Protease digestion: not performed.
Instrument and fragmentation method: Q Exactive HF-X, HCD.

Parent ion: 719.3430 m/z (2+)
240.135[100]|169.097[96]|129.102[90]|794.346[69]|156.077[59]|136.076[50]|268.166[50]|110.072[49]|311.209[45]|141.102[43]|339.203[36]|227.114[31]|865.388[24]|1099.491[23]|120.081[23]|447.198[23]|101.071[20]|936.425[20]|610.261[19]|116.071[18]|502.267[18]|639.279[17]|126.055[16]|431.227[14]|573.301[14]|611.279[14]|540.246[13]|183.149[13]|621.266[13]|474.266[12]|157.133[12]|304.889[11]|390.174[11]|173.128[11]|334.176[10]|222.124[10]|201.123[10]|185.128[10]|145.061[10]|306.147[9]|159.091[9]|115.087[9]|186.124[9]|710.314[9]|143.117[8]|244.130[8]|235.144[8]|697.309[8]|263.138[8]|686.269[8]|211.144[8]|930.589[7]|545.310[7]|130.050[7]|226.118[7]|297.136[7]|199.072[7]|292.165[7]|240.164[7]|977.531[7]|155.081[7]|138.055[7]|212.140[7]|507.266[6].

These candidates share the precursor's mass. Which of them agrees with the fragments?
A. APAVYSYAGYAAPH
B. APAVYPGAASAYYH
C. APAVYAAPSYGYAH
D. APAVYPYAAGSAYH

(C)
Totals of matched b and y ions: 7 for A, 7 for B, 14 for C and 8 for D.

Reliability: 0.99
Fragment matches: 240.14 b3, 169.10 b2, 794.35 y7, 156.08 y1, 136.08 imm(Y), 268.17 internal-PAV, 110.07 imm(H), 311.21 a4, 141.10 a2, 339.20 b4, 227.11 y2, 865.39 y8, 1099.49 y10, 447.20 y4, 936.43 y9, 610.26 y5, 502.27 b5, 639.28 internal-PSYGYA, 431.23 internal-PAVY, 573.30 b6, 390.17 y3, 334.18 internal-AVY, 222.12 b3-H2O, 306.15 internal-YAA, 235.14 internal-VY-CO, 263.14 internal-VY, 545.31 a6, 212.14 a3